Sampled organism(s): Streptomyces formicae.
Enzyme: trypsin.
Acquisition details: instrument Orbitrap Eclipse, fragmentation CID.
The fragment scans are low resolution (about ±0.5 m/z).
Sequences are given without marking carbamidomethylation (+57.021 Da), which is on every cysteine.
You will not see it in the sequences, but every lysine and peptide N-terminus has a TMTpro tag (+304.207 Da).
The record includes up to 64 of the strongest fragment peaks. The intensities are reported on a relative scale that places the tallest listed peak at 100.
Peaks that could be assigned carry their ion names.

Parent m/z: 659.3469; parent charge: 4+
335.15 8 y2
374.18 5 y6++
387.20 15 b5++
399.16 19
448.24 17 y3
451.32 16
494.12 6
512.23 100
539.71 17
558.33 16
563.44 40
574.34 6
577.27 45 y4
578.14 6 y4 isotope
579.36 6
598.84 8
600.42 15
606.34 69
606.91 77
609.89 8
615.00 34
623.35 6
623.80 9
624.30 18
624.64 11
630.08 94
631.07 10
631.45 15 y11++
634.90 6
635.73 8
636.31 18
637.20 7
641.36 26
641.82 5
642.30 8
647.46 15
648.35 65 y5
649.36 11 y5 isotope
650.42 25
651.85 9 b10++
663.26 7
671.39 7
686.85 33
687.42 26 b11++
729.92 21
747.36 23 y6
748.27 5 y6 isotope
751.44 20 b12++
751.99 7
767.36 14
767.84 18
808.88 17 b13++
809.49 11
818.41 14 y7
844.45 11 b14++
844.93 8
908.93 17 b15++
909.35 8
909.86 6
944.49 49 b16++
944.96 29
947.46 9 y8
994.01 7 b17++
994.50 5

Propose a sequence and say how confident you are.
AAAVRPGFDLAQDAEAVAEICR
Reliability: 99%

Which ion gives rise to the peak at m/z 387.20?
Peak at m/z 387.20, assigned b5++: the first 5 residues (AAAVR), charge 2+.

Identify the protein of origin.
Signal transduction response regulator / Tetratricopeptide repeat-containing protein (KY5_3854c, A0A291QB55), residues 490 to 511.